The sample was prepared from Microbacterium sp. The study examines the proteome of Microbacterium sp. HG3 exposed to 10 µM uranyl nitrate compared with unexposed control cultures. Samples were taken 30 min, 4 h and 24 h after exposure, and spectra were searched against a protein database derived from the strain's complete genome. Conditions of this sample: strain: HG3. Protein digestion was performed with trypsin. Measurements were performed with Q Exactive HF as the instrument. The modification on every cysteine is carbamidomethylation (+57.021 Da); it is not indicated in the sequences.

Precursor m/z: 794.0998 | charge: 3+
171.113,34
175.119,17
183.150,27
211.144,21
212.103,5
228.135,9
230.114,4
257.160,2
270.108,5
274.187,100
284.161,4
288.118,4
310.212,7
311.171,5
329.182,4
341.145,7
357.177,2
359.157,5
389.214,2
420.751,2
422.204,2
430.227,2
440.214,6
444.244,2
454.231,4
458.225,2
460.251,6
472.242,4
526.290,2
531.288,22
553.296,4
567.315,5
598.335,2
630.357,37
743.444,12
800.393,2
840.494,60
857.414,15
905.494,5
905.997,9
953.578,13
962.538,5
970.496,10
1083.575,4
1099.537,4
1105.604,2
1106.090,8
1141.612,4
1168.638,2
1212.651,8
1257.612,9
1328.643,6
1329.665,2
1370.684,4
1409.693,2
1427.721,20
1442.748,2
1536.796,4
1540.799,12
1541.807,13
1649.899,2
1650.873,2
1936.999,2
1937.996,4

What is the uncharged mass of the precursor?
Computed: 2379.278 Da. Method: (m/z − 1.00728) × 3.

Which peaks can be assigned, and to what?
y1	175.119
y2	274.187
y3	389.214
y4	460.251
y5	531.288
y6	630.357
y7	743.444
y8	840.494
y8++	420.751
y9	953.578
y12	1212.651
y18++	905.494
b2	171.113
b3	228.135
b4	329.182
b5	458.225
b12	1168.638
b15	1427.721
b16	1540.799
y2-NH3	257.160
y10-NH3++	526.290
b4-H2O	311.171
b5-H2O	440.214
b6-H2O	553.296
b15-H2O	1409.693
a5	430.227
int LP-CO	183.150
int LP	211.144
int AGT-H2O	212.103
int AGT	230.114
int GTE-H2O	270.108
int GTE	288.118
int PIV	310.212
int ELGG	357.177
int AGTE	359.157
int PIVAAD	567.315
y18++ M+1	905.997
b16 M+1	1541.807

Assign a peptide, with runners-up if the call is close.
VAGTELGGVRIDSGDLPIVAADVR
Assignment confidence: 0.99
Other candidates: none in contention